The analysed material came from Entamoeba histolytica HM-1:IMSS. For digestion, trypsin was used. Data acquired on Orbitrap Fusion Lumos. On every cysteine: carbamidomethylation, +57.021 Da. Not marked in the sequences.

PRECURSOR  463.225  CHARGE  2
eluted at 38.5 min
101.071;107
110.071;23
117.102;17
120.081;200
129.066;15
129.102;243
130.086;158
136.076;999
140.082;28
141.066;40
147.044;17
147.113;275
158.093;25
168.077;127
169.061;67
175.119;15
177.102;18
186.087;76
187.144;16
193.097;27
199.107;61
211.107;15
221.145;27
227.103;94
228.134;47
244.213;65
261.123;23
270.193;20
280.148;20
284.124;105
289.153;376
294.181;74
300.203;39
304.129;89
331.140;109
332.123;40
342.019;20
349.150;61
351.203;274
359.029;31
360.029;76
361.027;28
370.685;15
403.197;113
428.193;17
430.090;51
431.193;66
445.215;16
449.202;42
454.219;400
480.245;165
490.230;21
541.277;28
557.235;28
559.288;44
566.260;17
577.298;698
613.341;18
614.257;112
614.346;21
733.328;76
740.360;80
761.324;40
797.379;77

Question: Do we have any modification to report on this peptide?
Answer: None.

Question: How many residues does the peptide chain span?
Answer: Peptide length = 8 residues.

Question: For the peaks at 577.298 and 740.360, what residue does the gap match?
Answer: gap=163.062; residue=tyrosine (Y); residue mass=163.063

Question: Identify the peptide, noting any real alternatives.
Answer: QGYPEGFK (high)

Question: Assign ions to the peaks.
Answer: 136.076 Imm-Y; 577.298 y5; 454.219 precursor-H2O(2+); 289.153 y5(2+); 147.113 y1; 351.203 y3; 129.102 y1-H2O; 120.081 Imm-F; 480.245 y4; 130.086 y1-NH3; 168.077 b2-H2O; 614.257 b6-H2O; 331.140 b3-H2O; 101.071 a1; 284.124 int PEG; 227.103 int PE; 740.360 y6; 797.379 y7; 186.087 b2; 294.181 y2; 169.061 b2-NH3; 431.193 int PEGF; 199.107 int PE-CO; 349.150 b3; 559.288 y5-H2O; 761.324 b7-H2O; 332.123 b3-NH3; 557.235 b5-H2O; 158.093 a2; 261.123 int YP; 280.148 y5-H2O(2+); 428.193 b4-H2O; 370.685 y6(2+)

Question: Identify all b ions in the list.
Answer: b2 and b3.